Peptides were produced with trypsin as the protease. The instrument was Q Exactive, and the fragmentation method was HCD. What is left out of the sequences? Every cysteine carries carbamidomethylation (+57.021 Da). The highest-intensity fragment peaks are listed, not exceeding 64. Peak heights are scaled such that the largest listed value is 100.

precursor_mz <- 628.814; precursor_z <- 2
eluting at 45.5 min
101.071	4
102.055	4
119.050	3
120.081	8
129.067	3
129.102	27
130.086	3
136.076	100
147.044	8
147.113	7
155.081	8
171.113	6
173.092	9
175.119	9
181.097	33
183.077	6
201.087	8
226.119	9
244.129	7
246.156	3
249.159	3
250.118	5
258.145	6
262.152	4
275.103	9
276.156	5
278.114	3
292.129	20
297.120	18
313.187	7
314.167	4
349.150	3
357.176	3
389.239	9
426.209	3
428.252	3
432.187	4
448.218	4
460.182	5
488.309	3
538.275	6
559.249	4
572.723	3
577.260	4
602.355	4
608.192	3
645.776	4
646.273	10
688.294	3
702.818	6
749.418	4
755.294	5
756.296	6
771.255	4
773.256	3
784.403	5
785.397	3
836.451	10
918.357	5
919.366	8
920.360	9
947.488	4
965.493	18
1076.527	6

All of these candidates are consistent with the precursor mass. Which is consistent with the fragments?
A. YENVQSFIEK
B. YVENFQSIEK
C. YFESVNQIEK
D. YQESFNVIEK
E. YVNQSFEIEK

YQESFNVIEK, candidate D. How many b and y ions match? 3 for A, 3 for B, 3 for C, 9 for D and 3 for E.

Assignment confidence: 99%
Ion assignments:
147.113,y1
276.156,y2
389.239,y3
488.309,y4
602.355,y5
749.418,y6
836.451,y7
965.493,y8
292.129,b2
129.102,y1-H2O
130.086,y1-NH3
258.145,y2-H2O
947.488,y8-H2O
1076.527,y9-NH3
538.275,y9-H2O++
275.103,b2-NH3
349.150,int. SFN
448.218,int. SFNV
101.071,Imm-Q
102.055,Imm-E
120.081,Imm-F
136.076,Imm-Y